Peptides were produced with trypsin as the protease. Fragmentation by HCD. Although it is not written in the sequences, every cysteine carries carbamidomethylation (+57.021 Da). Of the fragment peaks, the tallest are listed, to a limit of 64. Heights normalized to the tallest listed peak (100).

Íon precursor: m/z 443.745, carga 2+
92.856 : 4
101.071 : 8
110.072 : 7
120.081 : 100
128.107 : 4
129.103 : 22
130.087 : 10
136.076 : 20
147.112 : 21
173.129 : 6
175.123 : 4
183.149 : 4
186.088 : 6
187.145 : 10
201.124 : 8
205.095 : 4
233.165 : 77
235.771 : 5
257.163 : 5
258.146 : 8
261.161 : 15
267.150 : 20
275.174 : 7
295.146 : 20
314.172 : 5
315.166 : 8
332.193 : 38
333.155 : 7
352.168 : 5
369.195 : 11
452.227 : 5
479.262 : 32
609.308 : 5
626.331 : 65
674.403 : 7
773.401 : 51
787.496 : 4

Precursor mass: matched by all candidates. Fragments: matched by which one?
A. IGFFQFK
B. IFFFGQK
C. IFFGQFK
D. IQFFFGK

B, i.e. IFFFGQK.

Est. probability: 0.99
What each peak is: y1 at 147.112; y2 at 275.174; y3 at 332.193; y4 at 479.262; y5 at 626.331; y6 at 773.401; b2 at 261.161; y1-H2O at 129.103; y1-NH3 at 130.087; y2-H2O at 257.163; y2-NH3 at 258.146; y3-NH3 at 315.166; y5-NH3 at 609.308; a2 at 233.165; GQ internal at 186.088; FG internal at 205.095; FF-CO internal at 267.150; FF internal at 295.146; FGQ internal at 333.155; FFG internal at 352.168; imm(Q) at 101.071; imm(F) at 120.081